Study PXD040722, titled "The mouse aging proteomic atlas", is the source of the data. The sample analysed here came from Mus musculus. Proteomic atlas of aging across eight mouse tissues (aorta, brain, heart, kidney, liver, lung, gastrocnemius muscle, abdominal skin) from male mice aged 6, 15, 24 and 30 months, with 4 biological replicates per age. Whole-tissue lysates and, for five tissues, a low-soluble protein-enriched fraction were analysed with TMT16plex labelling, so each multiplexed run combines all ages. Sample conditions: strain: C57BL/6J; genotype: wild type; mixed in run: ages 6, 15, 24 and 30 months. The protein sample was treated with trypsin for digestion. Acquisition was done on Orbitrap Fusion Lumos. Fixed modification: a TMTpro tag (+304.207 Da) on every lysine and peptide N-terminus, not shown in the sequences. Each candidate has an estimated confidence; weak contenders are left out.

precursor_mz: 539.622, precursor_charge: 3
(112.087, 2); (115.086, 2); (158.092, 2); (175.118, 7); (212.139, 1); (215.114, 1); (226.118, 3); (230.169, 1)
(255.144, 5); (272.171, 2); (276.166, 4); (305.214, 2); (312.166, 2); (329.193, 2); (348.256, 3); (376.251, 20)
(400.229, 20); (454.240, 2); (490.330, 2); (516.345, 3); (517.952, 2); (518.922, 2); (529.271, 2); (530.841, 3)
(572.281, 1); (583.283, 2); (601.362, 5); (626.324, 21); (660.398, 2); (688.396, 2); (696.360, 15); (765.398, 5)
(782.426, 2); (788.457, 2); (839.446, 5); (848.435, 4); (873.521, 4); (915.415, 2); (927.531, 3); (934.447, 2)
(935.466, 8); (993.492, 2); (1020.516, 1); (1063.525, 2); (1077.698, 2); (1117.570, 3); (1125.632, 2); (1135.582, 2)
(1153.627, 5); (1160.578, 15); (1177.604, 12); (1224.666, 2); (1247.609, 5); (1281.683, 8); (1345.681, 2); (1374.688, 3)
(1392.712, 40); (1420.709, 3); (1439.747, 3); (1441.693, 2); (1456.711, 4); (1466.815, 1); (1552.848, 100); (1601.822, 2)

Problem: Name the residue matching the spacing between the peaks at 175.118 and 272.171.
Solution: The observed gap, 97.053, agrees with the residue mass of proline (P), 97.053.

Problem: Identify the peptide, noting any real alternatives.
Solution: APQSM(+15.99)RPEAGPR (secure)

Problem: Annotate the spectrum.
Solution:
175.12	y1
272.17	y2
329.19	y3
400.23	y4
529.27	y5
626.32	y6
782.43	y7
376.25	b1
601.36	b3
688.40	b4
1345.68	b10
158.09	y1-NH3
255.14	y2-NH3
312.17	y3-NH3
765.40	y7-NH3
1177.60	y11-CH4SO
927.53	b6-CH4SO
1153.63	b8-CH4SO
1224.67	b9-CH4SO
1281.68	b10-CH4SO
348.26	a1
660.40	a4
226.12	internal AGP
454.24	internal RPEA
112.09	imm(R-NH3)
305.21	intact tag

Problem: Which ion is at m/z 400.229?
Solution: At m/z 400.229 the ion is y4, which denotes the last 4 residues (AGPR), charge 1+.

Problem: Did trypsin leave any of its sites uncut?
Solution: Zero missed sites.